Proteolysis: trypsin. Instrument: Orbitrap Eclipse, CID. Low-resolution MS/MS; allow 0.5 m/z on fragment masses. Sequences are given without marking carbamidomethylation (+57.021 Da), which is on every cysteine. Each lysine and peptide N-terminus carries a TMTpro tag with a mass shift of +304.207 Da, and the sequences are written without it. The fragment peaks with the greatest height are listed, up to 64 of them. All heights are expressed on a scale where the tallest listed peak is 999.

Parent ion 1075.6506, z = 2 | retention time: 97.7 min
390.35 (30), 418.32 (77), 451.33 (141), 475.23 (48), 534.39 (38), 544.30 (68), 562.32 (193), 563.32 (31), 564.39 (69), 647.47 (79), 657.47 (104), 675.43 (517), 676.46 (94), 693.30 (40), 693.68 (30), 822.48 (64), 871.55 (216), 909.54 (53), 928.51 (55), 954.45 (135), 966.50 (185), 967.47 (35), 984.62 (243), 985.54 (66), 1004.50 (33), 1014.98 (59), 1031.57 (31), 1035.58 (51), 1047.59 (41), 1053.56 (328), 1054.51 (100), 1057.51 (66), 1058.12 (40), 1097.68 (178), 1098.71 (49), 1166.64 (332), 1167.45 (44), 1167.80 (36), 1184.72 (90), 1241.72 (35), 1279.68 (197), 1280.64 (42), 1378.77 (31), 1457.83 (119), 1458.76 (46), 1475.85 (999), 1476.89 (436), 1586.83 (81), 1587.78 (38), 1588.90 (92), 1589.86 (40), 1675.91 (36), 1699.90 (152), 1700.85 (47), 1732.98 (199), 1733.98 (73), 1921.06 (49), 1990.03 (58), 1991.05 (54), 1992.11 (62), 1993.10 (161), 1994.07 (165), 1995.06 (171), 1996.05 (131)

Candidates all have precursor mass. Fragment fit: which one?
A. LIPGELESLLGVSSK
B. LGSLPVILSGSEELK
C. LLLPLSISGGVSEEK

LGSLPVILSGSEELK, choice B.

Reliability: 99%
Peak annotations: y11 (1475.85) | b4 (675.43) | y11 13C (1476.89) | y8 (1166.64) | y7 (1053.56) | b7 (984.62) | b6 (871.55) | y14 (1732.98) | y9 (1279.68) | b3 (562.32) | y6 (966.50) | b8 (1097.68) | b14 (1699.90) | y1 (451.33) | b12 (1457.83) | b4-H2O (657.47) | y7 13C (1054.51) | b4 13C (676.46) | y12 (1588.90) | b9 (1184.72) | b13 (1586.83) | a4 (647.47) | b1 (418.32) | y14 13C (1733.98) | y2 (564.39) | b3-H2O (544.30) | b7 13C (985.54) | y4 (822.48) | y5 (909.54) | y7-H2O (1035.58) | b8 13C (1098.71) | b2 (475.23) | b14 13C (1700.85) | y8 13C (1167.45) | y9 13C (1280.64) | y3 (693.30) | y12 13C (1589.86) | a3 (534.39) | b13 13C (1587.78) | y13 (1675.91) | y6 13C (967.47) | b10 (1241.72) | b3 13C (563.32) | y10 (1378.77) | a1 (390.35)